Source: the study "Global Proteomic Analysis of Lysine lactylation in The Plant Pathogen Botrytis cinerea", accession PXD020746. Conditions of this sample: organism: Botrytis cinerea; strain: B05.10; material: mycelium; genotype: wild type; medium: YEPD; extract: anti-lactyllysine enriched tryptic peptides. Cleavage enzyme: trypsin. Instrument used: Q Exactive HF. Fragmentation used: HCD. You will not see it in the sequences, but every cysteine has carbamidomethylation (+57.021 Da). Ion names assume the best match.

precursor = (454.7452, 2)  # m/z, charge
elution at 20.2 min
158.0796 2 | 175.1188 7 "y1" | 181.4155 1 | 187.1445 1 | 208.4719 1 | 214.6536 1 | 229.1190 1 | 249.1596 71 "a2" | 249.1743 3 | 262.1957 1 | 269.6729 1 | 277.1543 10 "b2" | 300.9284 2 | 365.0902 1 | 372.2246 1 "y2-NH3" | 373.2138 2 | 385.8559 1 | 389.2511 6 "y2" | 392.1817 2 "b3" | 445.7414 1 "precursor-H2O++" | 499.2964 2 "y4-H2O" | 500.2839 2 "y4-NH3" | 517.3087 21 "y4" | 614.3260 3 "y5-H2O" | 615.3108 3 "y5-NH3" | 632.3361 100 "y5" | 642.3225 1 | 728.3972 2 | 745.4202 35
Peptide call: LYDAGK(hib)R
Estimated confidence: 0.50
Runners-up: YLDAGK(hib)R, 0.35; something else, 0.15
Two adjacent residues could be the other way round.